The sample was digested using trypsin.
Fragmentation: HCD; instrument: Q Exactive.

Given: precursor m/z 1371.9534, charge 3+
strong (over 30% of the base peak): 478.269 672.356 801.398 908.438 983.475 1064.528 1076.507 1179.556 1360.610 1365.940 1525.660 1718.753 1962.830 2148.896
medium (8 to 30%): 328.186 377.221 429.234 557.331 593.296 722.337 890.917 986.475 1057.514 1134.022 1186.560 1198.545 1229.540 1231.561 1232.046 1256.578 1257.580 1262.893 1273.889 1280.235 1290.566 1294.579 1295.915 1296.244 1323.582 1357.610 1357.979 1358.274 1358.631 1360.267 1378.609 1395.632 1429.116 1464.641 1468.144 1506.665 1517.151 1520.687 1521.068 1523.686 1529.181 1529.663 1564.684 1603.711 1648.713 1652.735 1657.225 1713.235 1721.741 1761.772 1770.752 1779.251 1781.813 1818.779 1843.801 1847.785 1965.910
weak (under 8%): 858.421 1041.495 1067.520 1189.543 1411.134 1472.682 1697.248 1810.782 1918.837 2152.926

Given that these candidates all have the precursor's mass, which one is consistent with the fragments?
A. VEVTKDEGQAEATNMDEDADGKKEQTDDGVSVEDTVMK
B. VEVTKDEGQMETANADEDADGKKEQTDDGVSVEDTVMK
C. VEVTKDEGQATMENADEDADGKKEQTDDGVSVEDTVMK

Answer: A
The counts of b and y ions that match are 45 for A, 38 for B and 40 for C.

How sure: 0.90
Ions assigned: y3 = 377.221; y4 = 478.269; y5 = 593.296; y6 = 722.337; y8 = 908.438; y10 = 1064.528; y11 = 1179.556; y12 = 1294.579; y13 = 1395.632; y14 = 1523.686; y15 = 1652.735; y16^2 = 890.917; y18^2 = 983.475; y20^2 = 1076.507; y21^2 = 1134.022; y22^2 = 1198.545; y25^2 = 1378.609; y26^2 = 1429.116; y27^2 = 1464.641; y29^2 = 1564.684; y31^2 = 1657.225; y32^2 = 1721.741; y33^2 = 1779.251; y35^3 = 1262.893; y36^3 = 1295.915; b3 = 328.186; b4 = 429.234; b5 = 557.331; b6 = 672.356; b7 = 801.398; b8 = 858.421; b9 = 986.475; b10 = 1057.514; b11 = 1186.560; b12 = 1257.580; b13 = 1358.631; b14 = 1472.682; b15 = 1603.711; b16 = 1718.753; b17 = 1847.785; b18 = 1962.830; b20 = 2148.896; b23^2 = 1231.561; b27^2 = 1468.144; b28^2 = 1525.660; b34^2 = 1818.779; b36^2 = 1918.837; y14-17 = 1506.665; y22-18^2 = 1189.543; y31-17^2 = 1648.713; y32-17^2 = 1713.235; y33-17^2 = 1770.752; b28-17^2 = 1517.151; precursor-18^3 = 1365.940; y36^3 M+1 = 1296.244